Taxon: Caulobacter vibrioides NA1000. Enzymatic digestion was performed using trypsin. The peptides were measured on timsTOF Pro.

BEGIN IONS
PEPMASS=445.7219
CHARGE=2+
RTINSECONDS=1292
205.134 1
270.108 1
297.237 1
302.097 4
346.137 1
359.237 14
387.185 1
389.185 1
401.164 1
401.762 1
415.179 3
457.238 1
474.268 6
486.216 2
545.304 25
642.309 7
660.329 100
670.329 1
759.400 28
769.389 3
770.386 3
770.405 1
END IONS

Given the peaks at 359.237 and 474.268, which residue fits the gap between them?
gap=115.031; residue=aspartate (D); residue mass=115.027

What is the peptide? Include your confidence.
MVDADIAR [high, 99%]

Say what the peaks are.
302.097 int DAD, 346.137 b3, 359.237 y3, 401.164 int VDAD, 415.179 int DADI, 457.238 y4-NH3, 474.268 y4, 545.304 y5, 642.309 y6-H2O, 660.329 y6, 759.400 y7

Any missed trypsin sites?
Missed sites: 0.